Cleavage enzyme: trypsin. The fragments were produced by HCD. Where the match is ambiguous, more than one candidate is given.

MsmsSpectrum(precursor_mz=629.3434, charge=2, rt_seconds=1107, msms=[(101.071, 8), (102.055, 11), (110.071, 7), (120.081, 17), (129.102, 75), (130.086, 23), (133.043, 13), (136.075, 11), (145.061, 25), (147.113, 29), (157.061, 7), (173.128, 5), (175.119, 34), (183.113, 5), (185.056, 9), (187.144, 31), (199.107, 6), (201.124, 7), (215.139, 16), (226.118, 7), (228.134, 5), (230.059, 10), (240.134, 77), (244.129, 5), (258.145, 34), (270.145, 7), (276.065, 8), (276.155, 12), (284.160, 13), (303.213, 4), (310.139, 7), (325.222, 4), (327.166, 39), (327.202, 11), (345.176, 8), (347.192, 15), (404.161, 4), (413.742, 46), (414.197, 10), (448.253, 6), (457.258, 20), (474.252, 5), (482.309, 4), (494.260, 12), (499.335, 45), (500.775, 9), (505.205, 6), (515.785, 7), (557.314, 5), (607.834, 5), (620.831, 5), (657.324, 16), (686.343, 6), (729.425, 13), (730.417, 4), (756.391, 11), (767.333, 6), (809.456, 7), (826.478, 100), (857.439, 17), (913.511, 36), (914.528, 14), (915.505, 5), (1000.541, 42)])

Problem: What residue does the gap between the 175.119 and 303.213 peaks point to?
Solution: The gap equals 128.094 and corresponds to lysine (K), which has a residue mass of 128.095.

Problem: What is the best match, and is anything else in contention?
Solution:
  [Carbamyl]-TLSSPTEPVKR (confident)

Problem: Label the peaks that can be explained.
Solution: y1 (175.119), y2 (303.213), y4 (499.335), y6 (729.425), y7 (826.478), y7++ (413.742), y8 (913.511), y8++ (457.258), y9 (1000.541), y9++ (500.775), y10++ (557.314), b1 (145.061), b2 (258.145), b3 (345.176), y4-NH3 (482.309), y7-NH3 (809.456), y8-H2O++ (448.253), b2-H2O (240.134), b3-H2O (327.166), b4-H2O (414.197), prec-NH3++ (620.831), internal LS-CO (173.128), internal LS-H2O (183.113), internal PT (199.107), internal LS (201.124), internal PVK (325.222), Imm-E (102.055)

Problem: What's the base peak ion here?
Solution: mz=826.478; ion=y7; description=the last 7 residues (PTEPVKR), charge 1+

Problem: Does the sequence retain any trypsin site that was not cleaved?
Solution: 1 missed, following K10.